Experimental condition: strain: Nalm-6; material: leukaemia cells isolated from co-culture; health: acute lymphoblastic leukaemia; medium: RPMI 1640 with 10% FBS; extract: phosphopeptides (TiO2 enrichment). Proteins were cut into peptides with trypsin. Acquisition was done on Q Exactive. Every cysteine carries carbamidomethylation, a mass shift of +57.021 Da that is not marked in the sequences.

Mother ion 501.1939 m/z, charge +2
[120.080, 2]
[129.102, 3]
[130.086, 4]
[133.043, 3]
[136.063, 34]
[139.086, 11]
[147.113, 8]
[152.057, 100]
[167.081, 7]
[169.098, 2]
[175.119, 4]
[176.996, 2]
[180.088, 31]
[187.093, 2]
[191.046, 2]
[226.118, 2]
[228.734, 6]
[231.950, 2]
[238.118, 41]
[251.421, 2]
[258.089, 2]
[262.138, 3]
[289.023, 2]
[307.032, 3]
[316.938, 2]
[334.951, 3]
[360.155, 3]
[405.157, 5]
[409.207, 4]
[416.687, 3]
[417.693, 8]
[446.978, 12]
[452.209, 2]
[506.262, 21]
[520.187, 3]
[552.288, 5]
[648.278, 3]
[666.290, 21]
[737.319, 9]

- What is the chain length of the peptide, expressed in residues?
  8 amino acid residues.

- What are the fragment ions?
  - y1, 147.113
- y2, 262.138
- y3, 409.207
- y4, 506.262
- y5, 666.290
- y6, 737.319
- y7^2, 417.693
- y1-18, 129.102
- y1-17, 130.086
- y5-18, 648.278
- b2-98, 167.081
- b3-98, 238.118
- precursor-98^2, 452.209
- int(PFD), 360.155
- int(CPF), 405.157
- int(CPFD), 520.187
- imm(F), 120.080
- imm(C(cam)), 133.043

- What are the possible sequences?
  S[+79.9663]PACPFDK
Confidence in the match: 0.99

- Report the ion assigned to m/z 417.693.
  m/z 417.693 is assigned as y7^2, that is, the last 7 residues (PACPFDK), charge 2+.